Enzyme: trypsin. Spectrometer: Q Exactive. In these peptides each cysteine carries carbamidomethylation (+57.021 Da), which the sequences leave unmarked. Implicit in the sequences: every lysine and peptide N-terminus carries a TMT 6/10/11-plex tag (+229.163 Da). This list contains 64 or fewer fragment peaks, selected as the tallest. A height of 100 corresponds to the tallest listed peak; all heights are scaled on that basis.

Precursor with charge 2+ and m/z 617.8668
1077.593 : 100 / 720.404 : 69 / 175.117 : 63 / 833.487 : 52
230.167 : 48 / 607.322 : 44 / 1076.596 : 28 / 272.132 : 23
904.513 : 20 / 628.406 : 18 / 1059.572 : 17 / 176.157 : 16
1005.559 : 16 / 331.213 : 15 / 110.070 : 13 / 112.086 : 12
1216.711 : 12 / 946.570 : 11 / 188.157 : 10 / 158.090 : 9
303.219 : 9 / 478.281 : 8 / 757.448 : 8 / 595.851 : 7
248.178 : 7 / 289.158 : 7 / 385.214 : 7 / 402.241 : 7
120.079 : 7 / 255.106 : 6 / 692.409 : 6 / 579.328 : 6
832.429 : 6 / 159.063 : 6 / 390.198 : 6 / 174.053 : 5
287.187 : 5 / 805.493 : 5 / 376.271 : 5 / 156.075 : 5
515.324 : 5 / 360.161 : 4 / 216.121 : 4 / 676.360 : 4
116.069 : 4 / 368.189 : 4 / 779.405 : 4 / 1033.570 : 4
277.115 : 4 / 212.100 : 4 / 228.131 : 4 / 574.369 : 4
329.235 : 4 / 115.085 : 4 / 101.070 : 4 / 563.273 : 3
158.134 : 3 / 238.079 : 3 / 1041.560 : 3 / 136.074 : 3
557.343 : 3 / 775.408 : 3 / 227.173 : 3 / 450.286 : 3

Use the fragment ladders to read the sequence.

The neutral mass is 1233.719 Da for the 2+ precursor at m/z 617.8668.

y series, reading in from the C-terminus, initial value water plus a proton (19.018):
y1 175.117: +156.099 = R
y2 289.158: +114.041 = N
y3 402.241: +113.083 = L/I
y4 515.324: +113.083 = L/I
y5 628.406: +113.082 = L/I
y6 757.448: +129.042 = E
y7 904.513: +147.065 = F
Spacing between the final y ion and MH+: 330.21 = T with the terminal +229.16

b series, N-terminal residue first, counted from a proton (1.007):
b1 331.213: +330.206 = T with the terminal +229.16
b2 478.281: +147.068 = F
b3 607.322: +129.041 = E
b4 720.404: +113.082 = L/I
b5 833.487: +113.083 = L/I
b6 946.570: +113.083 = L/I
Beyond the last b ion, up to the whole peptide (MH+, less water): 270.15 = tentatively N + R, order unknown

The peptide matched here is TFELIINR; its mass is calculated as 1233.728 Da. Note that the steps do not separate L from I.

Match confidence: near certain, 99%
Fragment matches:
112.086,imm(R-NH3)
120.079,imm(F)
158.090,y(1)-NH3+
175.117,y(1)+
227.173,LI internal
228.131,IN internal
230.167,whole tag
272.132,y(2)-NH3+
277.115,FE internal
289.158,y(2)+
303.219,a(1)+
331.213,b(1)+
385.214,y(3)-NH3+
390.198,FEL internal
402.241,y(3)+
450.286,a(2)+
478.281,b(2)+
515.324,y(4)+
579.328,a(3)+
607.322,b(3)+
628.406,y(5)+
692.409,a(4)+
720.404,b(4)+
757.448,y(6)+
805.493,a(5)+
833.487,b(5)+
904.513,y(7)+
946.570,b(6)+